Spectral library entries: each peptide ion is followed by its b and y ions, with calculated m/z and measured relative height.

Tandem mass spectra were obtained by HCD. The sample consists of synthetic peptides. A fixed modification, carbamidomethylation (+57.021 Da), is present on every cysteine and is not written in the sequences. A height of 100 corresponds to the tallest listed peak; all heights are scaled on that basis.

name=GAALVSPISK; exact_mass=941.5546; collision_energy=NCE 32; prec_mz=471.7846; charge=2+
129.066 40 (b2); 147.113 3 (y1); 200.103 79 (b3); 234.145 35 (y2);
313.187 14 (b4); 315.695 1 (y6^2); 347.229 4 (y3); 372.237 2 (y7^2);
412.255 2 (b5); 444.282 62 (y4); 531.314 79 (y5); 630.382 100 (y6);
743.466 32 (y7); 814.503 18 (y8)
//

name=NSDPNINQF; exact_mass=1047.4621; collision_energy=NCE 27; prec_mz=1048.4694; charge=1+
202.082 7 (b2); 294.145 7 (y2); 317.109 9 (b3); 408.188 14 (y3);
414.162 6 (b4); 521.272 4 (y4); 528.205 25 (b5); 641.289 100 (b6);
732.367 91 (y6); 755.332 27 (b7); 847.394 10 (y7); 883.390 35 (b8)
//

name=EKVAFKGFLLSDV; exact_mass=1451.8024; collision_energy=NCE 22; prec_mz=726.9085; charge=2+
118.086 4 (y1); 233.113 12 (y2); 258.145 11 (b2); 320.145 26 (y3);
357.213 26 (b3); 428.250 9 (b4); 433.229 14 (y4); 510.797 2 (b9^2);
546.313 8 (y5); 567.340 23 (b10^2); 575.319 8 (b5); 610.856 28 (b11^2);
662.387 11 (y12^2); 668.369 100 (b12^2); 703.414 11 (b6); 750.403 6 (y7);
760.435 2 (b7); 878.498 10 (y8); 907.504 8 (b8); 1020.588 11 (b9);
1025.567 16 (y9); 1096.604 26 (y10); 1133.672 23 (b10); 1195.672 29 (y11);
1220.704 4 (b11)
//

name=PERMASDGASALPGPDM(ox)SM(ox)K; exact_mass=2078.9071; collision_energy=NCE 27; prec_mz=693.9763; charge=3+
147.113 1 (y1); 227.103 1 (b2); 370.651 2 (y6^2); 383.204 1 (b3);
394.174 3 (b7^2); 422.685 3 (b8^2); 447.688 69 (y8^2); 458.203 9 (b9^2);
501.719 22 (b10^2); 504.230 10 (y9^2); 514.244 6 (b4); 537.238 29 (b11^2);
585.281 4 (b5); 593.780 6 (b12^2); 672.313 2 (b6); 740.295 5 (y6);
787.340 5 (b7); 797.317 7 (y7); 844.362 2 (b8); 894.370 100 (y8);
915.399 5 (b9); 1002.431 3 (b10); 1007.454 4 (y9); 1073.468 29 (b11);
1186.552 20 (b12)
//

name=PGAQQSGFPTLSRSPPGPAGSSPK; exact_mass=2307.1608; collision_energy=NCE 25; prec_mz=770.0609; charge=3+
147.113 7 (y1); 155.081 18 (b2); 226.119 32 (b3); 244.166 58 (y2);
331.198 15 (y3); 354.177 50 (b4); 447.738 7 (y10^2); 475.251 6 (y5);
482.236 25 (b5); 569.268 12 (b6); 612.820 8 (y13^2); 643.341 4 (y7);
664.341 18 (b13^2); 700.362 5 (y8); 707.857 18 (b14^2); 719.886 5 (y15^2);
756.384 10 (b15^2); 768.412 100 (y16^2); 773.358 20 (b8); 797.415 7 (y9);
841.947 17 (y17^2); 870.457 62 (y18^2); 894.468 19 (y10); 913.973 100 (y19^2);
917.466 8 (b19^2); 978.003 55 (y20^2); 1033.009 19 (b22^2); 1042.032 17 (y21^2);
1077.551 9 (y22^2); 1106.061 25 (y23^2)
//

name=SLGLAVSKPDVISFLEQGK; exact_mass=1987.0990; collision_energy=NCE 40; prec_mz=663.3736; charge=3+
147.113 59 (y1); 201.123 100 (b2); 204.134 27 (y2); 258.145 75 (b3);
332.193 24 (y3); 371.229 9 (b4); 461.235 24 (y4); 574.320 23 (y5);
721.388 19 (y6); 808.420 31 (y7); 921.504 12 (y8); 1232.652 24 (y11)
//

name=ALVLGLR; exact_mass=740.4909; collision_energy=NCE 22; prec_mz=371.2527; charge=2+
175.119 2 (y1); 185.128 44 (b2); 229.658 1 (y4^2); 279.192 10 (y5^2);
284.197 18 (b3); 288.203 1 (y2); 335.734 2 (y6^2); 345.224 36 (y3);
397.281 1 (b4); 454.302 1 (b5); 458.309 65 (y4); 557.377 100 (y5);
670.461 2 (y6)
//

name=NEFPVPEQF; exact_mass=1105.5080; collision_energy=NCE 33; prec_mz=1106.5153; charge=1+
166.086 3 (y1); 244.093 22 (b2); 294.145 33 (y2); 391.161 35 (b3);
423.187 3 (y3); 488.214 14 (b4); 520.240 100 (y4); 587.282 2 (b5);
619.309 3 (y5); 716.361 11 (y6); 863.430 3 (y7); 941.436 1 (b8)
//